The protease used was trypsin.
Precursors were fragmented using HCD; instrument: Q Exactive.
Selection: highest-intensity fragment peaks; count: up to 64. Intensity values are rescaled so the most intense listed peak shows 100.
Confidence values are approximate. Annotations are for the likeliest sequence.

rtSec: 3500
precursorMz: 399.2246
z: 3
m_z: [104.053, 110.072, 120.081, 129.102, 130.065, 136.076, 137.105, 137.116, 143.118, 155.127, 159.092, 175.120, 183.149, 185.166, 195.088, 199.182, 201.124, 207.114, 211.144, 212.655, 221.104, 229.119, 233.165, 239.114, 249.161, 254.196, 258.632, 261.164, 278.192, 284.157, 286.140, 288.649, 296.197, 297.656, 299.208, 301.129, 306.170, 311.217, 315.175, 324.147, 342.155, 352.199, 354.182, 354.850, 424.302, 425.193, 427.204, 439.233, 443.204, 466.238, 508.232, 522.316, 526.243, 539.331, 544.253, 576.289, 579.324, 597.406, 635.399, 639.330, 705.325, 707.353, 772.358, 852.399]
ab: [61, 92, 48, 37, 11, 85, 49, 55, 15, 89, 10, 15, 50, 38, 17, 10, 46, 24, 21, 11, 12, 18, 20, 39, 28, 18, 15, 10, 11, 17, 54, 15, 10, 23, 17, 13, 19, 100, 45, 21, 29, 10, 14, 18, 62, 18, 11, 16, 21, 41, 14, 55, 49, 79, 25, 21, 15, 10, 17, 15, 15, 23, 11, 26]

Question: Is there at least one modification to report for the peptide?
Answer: Yes. To be listed: a heavy SILAC label on K11.

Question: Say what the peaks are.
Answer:
110.072,H immonium
120.081,F immonium
137.116,y1-H2O
155.127,y1
212.655,y4^2+
254.196,y2
261.164,y5-H2O^2+
286.140,int(DIG)
311.217,y3
324.147,b3-H2O
342.155,b3
424.302,y4
425.193,b4-H2O
443.204,b4
526.243,b5-H2O
539.331,y5
544.253,b5
639.330,b6-H2O
772.358,b7

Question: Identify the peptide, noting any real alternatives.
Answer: {"GFHTTIDIGVK(+8)": "very high, 99%"}